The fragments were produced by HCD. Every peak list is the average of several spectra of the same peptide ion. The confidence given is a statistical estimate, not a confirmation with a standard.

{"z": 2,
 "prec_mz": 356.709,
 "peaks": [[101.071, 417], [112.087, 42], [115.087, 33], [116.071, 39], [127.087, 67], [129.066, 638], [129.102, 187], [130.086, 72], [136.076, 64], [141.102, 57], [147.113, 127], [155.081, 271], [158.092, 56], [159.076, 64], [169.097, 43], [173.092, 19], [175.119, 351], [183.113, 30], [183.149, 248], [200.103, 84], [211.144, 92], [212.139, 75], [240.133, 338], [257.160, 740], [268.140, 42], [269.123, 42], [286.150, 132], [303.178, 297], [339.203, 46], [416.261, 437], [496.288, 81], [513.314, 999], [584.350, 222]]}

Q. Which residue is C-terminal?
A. Arginine, symbol R.

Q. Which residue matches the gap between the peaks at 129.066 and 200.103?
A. Gap 71.037: alanine (A), residue mass 71.037.

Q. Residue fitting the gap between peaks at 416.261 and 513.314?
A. Gap: 97.053 | Match: proline (P) | Residue mass: 97.053

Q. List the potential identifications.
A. GAAPIQR
Match probability: 99%

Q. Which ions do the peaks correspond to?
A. 101.071 is a_2; 112.087 is Imm-R-NH3; 129.066 is b_2; 141.102 is int. AP-CO; 158.092 is y_1-NH3; 169.097 is int. AP; 175.119 is y_1; 183.149 is int. PI-CO; 200.103 is b_3; 211.144 is int. PI; 240.133 is int. AAP; 257.160 is y_4^2; 286.150 is y_2-NH3; 303.178 is y_2; 339.203 is int. PIQ; 416.261 is y_3; 496.288 is y_4-NH3; 513.314 is y_4; 584.350 is y_5